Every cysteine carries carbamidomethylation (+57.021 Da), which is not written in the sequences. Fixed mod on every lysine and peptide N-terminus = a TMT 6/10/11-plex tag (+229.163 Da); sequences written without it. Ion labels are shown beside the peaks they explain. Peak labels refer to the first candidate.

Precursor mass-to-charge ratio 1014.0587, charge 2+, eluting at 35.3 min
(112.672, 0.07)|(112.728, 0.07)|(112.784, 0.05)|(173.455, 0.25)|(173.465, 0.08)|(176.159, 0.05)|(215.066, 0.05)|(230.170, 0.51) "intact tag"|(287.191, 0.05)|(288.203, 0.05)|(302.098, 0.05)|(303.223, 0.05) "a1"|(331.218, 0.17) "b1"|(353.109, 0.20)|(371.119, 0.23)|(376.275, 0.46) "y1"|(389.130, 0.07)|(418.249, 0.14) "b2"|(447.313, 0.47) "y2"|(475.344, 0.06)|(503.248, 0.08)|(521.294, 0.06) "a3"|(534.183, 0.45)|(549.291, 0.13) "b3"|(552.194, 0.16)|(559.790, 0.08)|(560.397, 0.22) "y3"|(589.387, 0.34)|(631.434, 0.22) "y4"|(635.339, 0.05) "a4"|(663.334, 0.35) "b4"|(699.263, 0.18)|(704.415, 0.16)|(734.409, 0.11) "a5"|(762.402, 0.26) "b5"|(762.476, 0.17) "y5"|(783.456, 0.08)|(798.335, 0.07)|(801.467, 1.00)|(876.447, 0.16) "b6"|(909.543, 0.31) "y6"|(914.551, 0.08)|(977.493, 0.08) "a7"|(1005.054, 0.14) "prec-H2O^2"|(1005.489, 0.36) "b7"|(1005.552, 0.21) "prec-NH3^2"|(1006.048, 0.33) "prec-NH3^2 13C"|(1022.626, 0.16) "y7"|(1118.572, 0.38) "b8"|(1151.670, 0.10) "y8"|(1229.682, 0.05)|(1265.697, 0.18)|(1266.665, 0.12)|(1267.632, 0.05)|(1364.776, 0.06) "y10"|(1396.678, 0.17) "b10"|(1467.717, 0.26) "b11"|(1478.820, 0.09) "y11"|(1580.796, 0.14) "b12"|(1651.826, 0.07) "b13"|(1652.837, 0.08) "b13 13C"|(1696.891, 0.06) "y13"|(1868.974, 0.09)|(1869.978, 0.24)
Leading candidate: TSMNVNEIFMAIAK (good)
PTMs: only the fixed ones
Monoisotopic mass: 2026.0997 Da
Explained intensity: 58%
Backbone bonds with an ion: 13 of 13
Measured neutral mass: 2026.103 Da
Stretches of unproven order: none

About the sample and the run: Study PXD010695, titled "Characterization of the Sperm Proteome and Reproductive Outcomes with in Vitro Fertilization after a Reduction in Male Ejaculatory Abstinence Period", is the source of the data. Organism: Homo sapiens. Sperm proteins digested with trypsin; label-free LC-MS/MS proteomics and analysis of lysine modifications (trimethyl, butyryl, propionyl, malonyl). Sample conditions: material: sperm from semen; clinical group: normal. Proteolysis: trypsin. Spectra were acquired by HCD fragmentation; the instrument was Orbitrap Fusion.